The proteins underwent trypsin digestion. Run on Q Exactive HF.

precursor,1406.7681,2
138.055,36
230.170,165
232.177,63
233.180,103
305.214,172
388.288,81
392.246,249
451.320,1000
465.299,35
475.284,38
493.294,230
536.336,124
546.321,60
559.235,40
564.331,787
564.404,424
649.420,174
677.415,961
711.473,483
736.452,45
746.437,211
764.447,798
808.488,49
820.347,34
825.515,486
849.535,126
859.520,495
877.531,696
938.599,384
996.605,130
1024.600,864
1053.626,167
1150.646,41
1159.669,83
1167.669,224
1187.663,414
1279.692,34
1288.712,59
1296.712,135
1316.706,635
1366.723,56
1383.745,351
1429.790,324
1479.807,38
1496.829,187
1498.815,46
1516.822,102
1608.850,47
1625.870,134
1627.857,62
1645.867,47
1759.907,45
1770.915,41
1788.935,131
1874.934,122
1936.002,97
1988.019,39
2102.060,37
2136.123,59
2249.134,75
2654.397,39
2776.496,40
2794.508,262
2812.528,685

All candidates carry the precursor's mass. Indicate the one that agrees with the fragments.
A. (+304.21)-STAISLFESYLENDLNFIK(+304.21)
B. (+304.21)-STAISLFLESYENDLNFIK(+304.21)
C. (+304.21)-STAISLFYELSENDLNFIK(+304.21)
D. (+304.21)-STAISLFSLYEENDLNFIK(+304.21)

Choice C, (+304.21)-STAISLFYELSENDLNFIK(+304.21).

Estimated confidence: confident, 99%
Peak assignments: 451.320 (y1), 564.404 (y2), 711.473 (y3), 825.515 (y4), 938.599 (y5), 1053.626 (y6), 1167.669 (y7), 1296.712 (y8), 1383.745 (y9), 1496.829 (y10), 1625.870 (y11), 1788.935 (y12), 1936.002 (y13), 2136.123 (y15), 392.246 (b1), 493.294 (b2), 564.331 (b3), 677.415 (b4), 764.447 (b5), 877.531 (b6), 1024.600 (b7), 1187.663 (b8), 1316.706 (b9), 1429.790 (b10), 1516.822 (b11), 1645.867 (b12), 1759.907 (b13), 1874.934 (b14), 1988.019 (b15), 2102.060 (b16), 2249.134 (b17), 808.488 (y4-NH3), 1150.646 (y7-NH3), 1279.692 (y8-NH3), 1366.723 (y9-NH3), 1479.807 (y10-NH3), 1608.850 (y11-NH3), 1770.915 (y12-H2O), 475.284 (b2-H2O), 546.321 (b3-H2O), 746.437 (b5-H2O), 859.520 (b6-H2O), 1498.815 (b11-H2O), 1627.857 (b12-H2O), 465.299 (a2), 536.336 (a3), 649.420 (a4), 736.452 (a5), 849.535 (a6), 996.605 (a7), 1159.669 (a8), 1288.712 (a9), 2812.528 (prec), 305.214 (whole tag)